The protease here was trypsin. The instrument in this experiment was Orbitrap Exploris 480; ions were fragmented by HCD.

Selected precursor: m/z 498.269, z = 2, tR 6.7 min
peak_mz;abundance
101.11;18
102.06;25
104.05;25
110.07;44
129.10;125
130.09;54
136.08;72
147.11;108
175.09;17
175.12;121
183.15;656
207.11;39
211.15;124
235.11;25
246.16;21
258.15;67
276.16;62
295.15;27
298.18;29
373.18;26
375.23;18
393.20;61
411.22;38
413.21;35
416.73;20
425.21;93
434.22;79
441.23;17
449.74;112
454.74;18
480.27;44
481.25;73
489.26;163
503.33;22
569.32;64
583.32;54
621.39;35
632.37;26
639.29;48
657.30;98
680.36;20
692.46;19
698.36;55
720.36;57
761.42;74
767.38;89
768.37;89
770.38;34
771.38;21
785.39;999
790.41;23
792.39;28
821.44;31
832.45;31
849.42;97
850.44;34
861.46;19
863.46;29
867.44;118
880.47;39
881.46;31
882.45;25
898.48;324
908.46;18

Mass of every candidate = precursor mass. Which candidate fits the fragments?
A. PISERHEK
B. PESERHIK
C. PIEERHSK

Candidate A: PISERHEK.

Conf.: 99%
Fragment ions:
101.11  imm. K
102.06  imm. E
110.07  imm. H
129.10  y1-H2O
130.09  y1-NH3
147.11  y1
183.15  a2
211.15  b2
258.15  y2-H2O
276.16  y2
298.18  b3
373.18  internal SER
393.20  y6^2
413.21  y3
425.21  b7^2
441.23  y7-NH3^2
449.74  y7^2
489.26  parent-H2O^2
569.32  y4
583.32  b5
698.36  y5
767.38  y6-H2O
768.37  y6-NH3
785.39  y6
849.42  b7
880.47  y7-H2O
881.46  y7-NH3
898.48  y7